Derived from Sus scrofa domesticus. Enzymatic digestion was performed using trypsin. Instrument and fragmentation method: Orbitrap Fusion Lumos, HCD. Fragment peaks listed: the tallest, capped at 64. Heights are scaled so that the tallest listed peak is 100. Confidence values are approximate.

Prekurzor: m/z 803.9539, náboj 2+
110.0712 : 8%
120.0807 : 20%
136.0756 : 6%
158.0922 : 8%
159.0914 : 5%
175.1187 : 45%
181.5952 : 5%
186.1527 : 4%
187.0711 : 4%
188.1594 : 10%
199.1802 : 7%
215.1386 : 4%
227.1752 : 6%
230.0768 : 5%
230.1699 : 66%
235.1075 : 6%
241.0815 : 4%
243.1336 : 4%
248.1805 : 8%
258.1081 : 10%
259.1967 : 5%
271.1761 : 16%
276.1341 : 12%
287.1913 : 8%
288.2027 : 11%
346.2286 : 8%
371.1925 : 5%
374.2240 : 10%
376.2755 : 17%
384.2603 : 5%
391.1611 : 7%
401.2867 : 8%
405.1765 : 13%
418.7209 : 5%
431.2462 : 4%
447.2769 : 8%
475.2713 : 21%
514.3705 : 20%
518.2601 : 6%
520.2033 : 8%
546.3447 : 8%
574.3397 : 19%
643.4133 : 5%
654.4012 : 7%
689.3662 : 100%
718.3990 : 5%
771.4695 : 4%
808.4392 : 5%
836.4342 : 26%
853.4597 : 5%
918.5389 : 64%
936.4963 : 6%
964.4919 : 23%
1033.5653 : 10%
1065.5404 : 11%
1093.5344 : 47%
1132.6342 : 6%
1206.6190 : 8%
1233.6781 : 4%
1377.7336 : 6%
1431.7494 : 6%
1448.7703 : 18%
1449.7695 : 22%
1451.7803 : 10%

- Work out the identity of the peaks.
  - 689.3662: b5
- 230.1699: intact tag
- 918.5389: y7
- 1093.5344: b8
- 175.1187: y1
- 836.4342: b6
- 964.4919: b7
- 475.2713: b3
- 120.0807: immonium F
- 514.3705: y4
- 574.3397: b4
- 271.1761: y2-17
- 405.1765: internal FQE
- 276.1341: internal FQ
- 288.2027: y2
- 1065.5404: a8
- 1033.5653: y8
- 374.2240: b2
- 258.1081: internal QE
- 158.0922: y1-17
- 287.1913: b1
- 520.2033: internal DFQE
- 346.2286: a2
- 447.2769: a3
- 546.3447: a4
- 401.2867: y3
- 1206.6190: b9
- 199.1802: internal II-28
- 391.1611: internal DFQ
- 518.2601: internal FQEI
- 936.4963: a7
- 1132.6342: y9
- 227.1752: internal II
- 808.4392: a6
- 384.2603: y3-17
- 371.1925: internal QEI
- 643.4133: y5
- 259.1967: a1
- 215.1386: internal EI-28
- 771.4695: y6
- 243.1336: internal EI
- 1233.6781: y10

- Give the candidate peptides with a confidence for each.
  (tmt)-GSTVDFQEIILR 99%

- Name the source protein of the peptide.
  ADP-ribosyl cyclase/cyclic ADP-ribose hydrolase 1 (CD38, A0A4X1V968), residues 58 to 69; the same sequence is also encoded elsewhere (other genes: 22).